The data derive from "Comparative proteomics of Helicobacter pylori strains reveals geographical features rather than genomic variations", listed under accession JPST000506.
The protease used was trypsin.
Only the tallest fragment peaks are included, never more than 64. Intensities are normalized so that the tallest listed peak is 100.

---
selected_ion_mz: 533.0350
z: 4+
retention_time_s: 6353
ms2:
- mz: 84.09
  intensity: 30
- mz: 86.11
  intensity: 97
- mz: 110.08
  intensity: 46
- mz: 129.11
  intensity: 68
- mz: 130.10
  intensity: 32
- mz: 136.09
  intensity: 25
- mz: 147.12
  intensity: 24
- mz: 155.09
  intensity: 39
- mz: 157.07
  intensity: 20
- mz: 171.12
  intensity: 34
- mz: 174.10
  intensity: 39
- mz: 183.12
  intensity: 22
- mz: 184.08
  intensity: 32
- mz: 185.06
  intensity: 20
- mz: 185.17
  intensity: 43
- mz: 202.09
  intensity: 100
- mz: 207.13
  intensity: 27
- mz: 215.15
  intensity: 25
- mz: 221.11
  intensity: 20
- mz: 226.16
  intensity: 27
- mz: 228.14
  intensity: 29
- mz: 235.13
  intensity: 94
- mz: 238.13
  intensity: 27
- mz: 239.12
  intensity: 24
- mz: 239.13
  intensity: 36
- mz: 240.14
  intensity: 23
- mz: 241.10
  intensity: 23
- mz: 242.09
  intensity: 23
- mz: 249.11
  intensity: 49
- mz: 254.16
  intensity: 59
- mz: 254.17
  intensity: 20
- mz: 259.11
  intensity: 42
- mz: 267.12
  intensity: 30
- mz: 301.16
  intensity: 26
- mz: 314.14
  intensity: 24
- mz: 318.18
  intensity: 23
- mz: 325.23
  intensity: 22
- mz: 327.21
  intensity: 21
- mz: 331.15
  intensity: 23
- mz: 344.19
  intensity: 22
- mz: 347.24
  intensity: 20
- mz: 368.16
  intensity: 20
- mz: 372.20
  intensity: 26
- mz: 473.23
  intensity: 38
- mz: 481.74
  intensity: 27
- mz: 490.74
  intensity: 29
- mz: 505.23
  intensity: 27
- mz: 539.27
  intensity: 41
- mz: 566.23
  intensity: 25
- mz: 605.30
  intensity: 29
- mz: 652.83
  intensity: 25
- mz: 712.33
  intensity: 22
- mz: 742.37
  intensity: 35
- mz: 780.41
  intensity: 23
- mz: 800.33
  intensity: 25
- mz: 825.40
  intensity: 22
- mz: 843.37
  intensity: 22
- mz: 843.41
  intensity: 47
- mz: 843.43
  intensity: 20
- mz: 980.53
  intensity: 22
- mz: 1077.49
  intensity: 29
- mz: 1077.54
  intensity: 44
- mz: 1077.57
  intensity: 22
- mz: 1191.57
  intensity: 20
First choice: NSGITPGVVLNPHTHEESIK
Probability: 50%
Other possibilities: NSGITPGVVLNPHTHEESLK (prob. 50%)
Mass alone cannot separate the I and L versions.
Neutral mass: 2128.111 Da
Peak annotations, assuming the first: 843.41 -> y7, 1077.54 -> y9, 259.11 -> b3, 539.27 -> y9++, 473.23 -> b5, 742.37 -> y6, 490.74 -> y8++, 605.30 -> y5, 481.74 -> y8-H2O++, 372.20 -> b4, 652.83 -> y11++, 241.10 -> b3-H2O, 780.41 -> y14++, 344.19 -> a4, 825.40 -> y7-H2O, 368.16 -> int. THE, 1191.57 -> y10